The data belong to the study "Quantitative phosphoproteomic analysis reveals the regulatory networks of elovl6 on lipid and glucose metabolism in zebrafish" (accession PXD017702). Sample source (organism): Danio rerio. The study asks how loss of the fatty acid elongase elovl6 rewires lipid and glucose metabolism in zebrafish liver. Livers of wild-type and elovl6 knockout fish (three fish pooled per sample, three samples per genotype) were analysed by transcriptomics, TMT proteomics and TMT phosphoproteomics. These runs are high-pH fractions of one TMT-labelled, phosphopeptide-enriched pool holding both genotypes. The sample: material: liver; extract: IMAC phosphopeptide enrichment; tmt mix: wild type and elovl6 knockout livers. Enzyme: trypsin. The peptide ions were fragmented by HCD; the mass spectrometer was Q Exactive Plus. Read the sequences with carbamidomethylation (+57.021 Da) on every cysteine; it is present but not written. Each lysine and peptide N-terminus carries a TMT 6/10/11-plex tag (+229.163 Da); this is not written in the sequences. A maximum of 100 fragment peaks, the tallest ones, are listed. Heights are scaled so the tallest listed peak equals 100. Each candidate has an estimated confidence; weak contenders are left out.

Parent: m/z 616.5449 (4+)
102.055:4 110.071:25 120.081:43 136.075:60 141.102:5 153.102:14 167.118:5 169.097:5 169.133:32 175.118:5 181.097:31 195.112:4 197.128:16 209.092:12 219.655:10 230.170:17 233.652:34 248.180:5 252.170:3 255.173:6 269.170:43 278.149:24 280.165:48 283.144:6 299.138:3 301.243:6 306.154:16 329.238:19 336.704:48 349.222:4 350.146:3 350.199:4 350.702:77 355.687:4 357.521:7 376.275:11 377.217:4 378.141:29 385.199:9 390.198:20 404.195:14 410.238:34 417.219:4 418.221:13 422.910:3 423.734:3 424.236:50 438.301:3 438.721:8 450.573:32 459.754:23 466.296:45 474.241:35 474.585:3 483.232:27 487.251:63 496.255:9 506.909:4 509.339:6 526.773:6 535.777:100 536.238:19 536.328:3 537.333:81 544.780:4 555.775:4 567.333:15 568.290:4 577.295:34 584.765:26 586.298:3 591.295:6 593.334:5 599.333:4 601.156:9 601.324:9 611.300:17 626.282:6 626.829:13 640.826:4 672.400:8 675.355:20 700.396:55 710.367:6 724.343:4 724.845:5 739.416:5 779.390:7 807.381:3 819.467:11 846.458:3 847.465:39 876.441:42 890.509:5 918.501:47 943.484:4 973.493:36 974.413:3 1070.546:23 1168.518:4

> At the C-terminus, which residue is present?
That is arginine (R).

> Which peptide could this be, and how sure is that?
VHAYFAPVT(ph)PPPS(ph)VHGGGQR
Chance of being right: 99%

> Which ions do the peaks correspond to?
535.777: y11-H3PO4++, 537.333: b3, 350.702: b4++, 487.251: y10-H3PO4++, 136.075: immonium Y, 700.396: b4, 424.236: b5++, 918.501: b6, 466.296: b2, 269.170: b3++, 120.081: immonium F, 876.441: y9-H3PO4, 847.465: b5, 973.493: y10-H3PO4, 474.241: y5, 233.652: b2++, 169.133: int. PV-CO, 378.141: int. PVT(ph), 584.765: y11++, 110.071: immonium H, 1070.546: y11-H3PO4, 459.754: b6++, 390.198: y8-H3PO4++, 536.238: y10++, 329.238: b1, 230.170: tag ion, 611.300: y6, 306.154: y6++, 197.128: int. PV, 819.467: a5, 672.400: a4, 438.721: y9-H3PO4++, 779.390: y8-H3PO4, 626.282: y12-H3PO4++, 509.339: a3, 710.367: y7, 301.243: a1, 175.118: y1, 141.102: int. AP-CO, 169.097: int. AP, 890.509: a6, 167.118: int. PP-CO, 724.845: y14-H3PO4++ 13C, 599.333: b9-H3PO4++, 355.687: y7++, 724.343: y14-H3PO4++, 417.219: y4, 1168.518: y11, 195.112: int. PP, 974.413: y9, 438.301: a2

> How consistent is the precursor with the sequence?
Using the theoretical m/z of 616.5448, one obtains an error of +0.2 ppm.

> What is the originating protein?
F-box/LRR-repeat protein 2 (fbxl2, Q6PBJ7), residues 405 to 424.

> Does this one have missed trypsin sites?
No missed cleavages.

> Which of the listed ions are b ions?
b1, b2, b3, b4, b5 and b6.